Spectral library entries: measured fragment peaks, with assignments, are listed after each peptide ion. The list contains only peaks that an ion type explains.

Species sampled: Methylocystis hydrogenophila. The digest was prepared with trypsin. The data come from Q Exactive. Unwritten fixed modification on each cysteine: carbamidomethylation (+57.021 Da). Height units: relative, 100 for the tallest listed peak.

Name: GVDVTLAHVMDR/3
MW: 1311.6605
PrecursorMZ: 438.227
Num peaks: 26
110.072 8 imm(H)
129.102 100 a2
157.097 21 b2
173.129 3 VT-CO internal
175.119 25 y1
187.108 32 VD-CO internal
187.144 12 TL-CO internal
201.124 3 VT internal
209.104 3 AH internal
215.103 15 VD internal
215.139 7 TL internal
272.124 8 b3
298.140 11 DVT-H2O internal
316.150 13 DVT internal
329.161 14 y5^2+
364.679 12 y6^2+
421.184 6 y3
421.224 5 y7^2+
471.745 20 y8^2+
520.255 15 y4
521.274 7 y9^2+
578.793 11 y10^2+
657.314 21 y5
728.351 27 y6
841.437 10 y7
942.481 13 y8
P(correct): 0.99

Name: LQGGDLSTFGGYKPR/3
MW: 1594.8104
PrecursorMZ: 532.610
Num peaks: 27
120.081 33 imm(F)
175.119 11 y1
201.124 9 LS internal
214.155 7 a2
225.123 23 b2-NH3
230.077 30 GGD internal
242.150 34 b2
272.172 33 y2
339.190 18 y6^2+
343.161 9 GGDL internal
400.267 14 y3
412.724 26 y7^2+
454.190 10 b5-NH3
463.249 22 y8^2+
506.764 36 y9^2+
563.311 26 y10^2+
620.351 22 y5
649.329 7 y12^2+
660.340 8 y6-NH3
677.373 100 y6
677.840 66 y13^2+
732.864 12 y14-H2O^2+
733.359 30 y14-NH3^2+
824.442 63 y7
925.488 46 y8
1012.520 62 y9
1125.601 7 y10
P(correct): 0.99

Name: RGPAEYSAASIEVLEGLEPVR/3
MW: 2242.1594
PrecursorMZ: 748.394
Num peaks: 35
175.119 20 y1
185.165 15 VL-CO internal
201.123 10 SI internal
213.159 15 VL internal
215.139 9 IE-CO internal
243.134 17 IE internal
330.167 9 SIE internal
354.215 7 y3-NH3
371.240 50 y3
407.695 11 b8-H2O^2+
452.220 11 b9^2+
486.729 33 b10-H2O^2+
495.735 14 b10^2+
500.282 33 y4
511.261 7 b5
543.272 32 b11-H2O^2+
552.273 7 b11^2+
613.366 19 y5
616.799 36 b12^2+
666.329 18 b13^2+
670.388 100 y6
674.326 10 b6
761.355 11 b7
799.431 75 y7
832.393 17 b8
903.431 29 b9
912.515 53 y8
972.452 41 b10-H2O
990.463 40 b10
1011.583 26 y9
1075.550 7 a11
1103.548 18 b11
1140.626 26 y10
1232.590 48 b12
1331.653 17 b13
P(correct): 0.99

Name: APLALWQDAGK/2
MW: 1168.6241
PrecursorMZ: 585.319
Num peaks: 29
84.081 14 imm(K-NH3)
86.097 82 imm(L/I)
129.102 17 y1-H2O
130.086 8 y1-NH3
141.102 76 a2
147.113 15 y1
157.133 9 LA-CO internal
159.092 11 imm(W)
169.097 89 b2
183.149 45 PL-CO internal
185.129 11 LA internal
204.134 15 y2
211.144 35 PL internal
264.169 8 b3-H2O
275.171 26 y3
282.181 68 b3
325.223 16 a4
353.219 38 b4
390.199 24 y4
395.264 11 PLAL internal
438.308 11 a5
466.302 8 b5
501.226 8 y5-NH3
518.256 23 y5
549.801 43 y10^2+
704.336 73 y6
817.420 65 y7
888.457 100 y8
1001.539 57 y9
P(correct): 0.99

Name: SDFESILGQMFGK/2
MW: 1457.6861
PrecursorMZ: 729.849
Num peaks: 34
120.081 100 imm(F)
129.102 8 y1-H2O
147.113 5 y1
175.071 6 a2
186.087 6 GQ internal
186.124 4 y2-H2O
203.066 17 b2
204.134 27 y2
235.107 5 DF-CO internal
249.123 11 FE-CO internal
263.103 4 DF internal
277.118 30 FE internal
299.171 7 LGQ internal
317.127 7 GQM internal
346.140 9 FES-H2O internal
350.135 23 b3
351.203 29 y3
364.150 10 FES internal
392.145 5 DFE internal
461.166 5 b4-H2O
479.177 12 b4
482.243 21 y4
548.197 12 b5-H2O
566.209 9 b5
593.275 4 y5-NH3
610.303 7 y5
661.282 10 b6-H2O
667.323 74 y6
679.294 4 b6
780.407 65 y7
893.491 18 y8
980.523 49 y9
1091.557 4 y10-H2O
1109.564 17 y10
P(correct): 0.99